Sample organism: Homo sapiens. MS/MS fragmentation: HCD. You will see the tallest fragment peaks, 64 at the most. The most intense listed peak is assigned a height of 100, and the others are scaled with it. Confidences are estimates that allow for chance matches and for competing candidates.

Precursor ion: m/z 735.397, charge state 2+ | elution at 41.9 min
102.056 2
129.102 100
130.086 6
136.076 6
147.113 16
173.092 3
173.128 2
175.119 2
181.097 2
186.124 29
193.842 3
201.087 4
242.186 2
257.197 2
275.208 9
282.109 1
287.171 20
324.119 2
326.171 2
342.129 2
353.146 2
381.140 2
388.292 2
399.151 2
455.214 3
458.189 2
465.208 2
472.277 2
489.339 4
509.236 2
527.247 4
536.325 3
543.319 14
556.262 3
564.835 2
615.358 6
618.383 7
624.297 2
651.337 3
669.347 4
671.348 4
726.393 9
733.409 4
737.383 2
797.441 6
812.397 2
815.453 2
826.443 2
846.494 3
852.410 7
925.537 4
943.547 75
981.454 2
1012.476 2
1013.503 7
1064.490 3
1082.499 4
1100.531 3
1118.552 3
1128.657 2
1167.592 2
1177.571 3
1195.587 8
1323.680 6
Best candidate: [Gln->pyro-Glu]-QETGKPLDETLKK
Chance of being right: 99%
PTMs: cyclisation to pyroglutamate on the N-terminus; Elemental formula: C64H108N16O23; Intensity explained: 83%; Backbone bonds with an ion: 11 of 12; From protein: Annexin A1 (ANXA1, P04083); Location: 86-98; Observed mass: 1468.779 Da; Order not shown by the fragments: Q1-E2
Peak assignments: y(1) = 147.113; y(2) = 275.208; y(3) = 388.292; y(4) = 489.339; y(5) = 618.383; y(6) = 733.409; y(7) = 846.494; y(8) = 943.547; y(8)++ = 472.277; y(9)++ = 536.325; y(10) = 1128.657; y(10)++ = 564.835; y(11)++ = 615.358; b(3) = 342.129; b(4) = 399.151; b(5) = 527.247; b(6) = 624.297; b(7) = 737.383; b(8) = 852.410; b(9) = 981.454; b(10) = 1082.499; b(11) = 1195.587; b(12) = 1323.680; y(1)-H2O = 129.102; y(1)-NH3 = 130.086; y(2)-H2O = 257.197; y(8)-H2O = 925.537; b(3)-H2O = 324.119; b(4)-H2O = 381.140; b(5)-H2O = 509.236; b(10)-H2O = 1064.490; b(11)-H2O = 1177.571; a(11) = 1167.592; precursor-H2O++ = 726.393; GK internal = 186.124; LK internal = 242.186; TGK internal = 287.171; PLD internal = 326.171; PLDE internal = 455.214; PLDET internal = 556.262; PLDETL internal = 669.347; immonium E = 102.056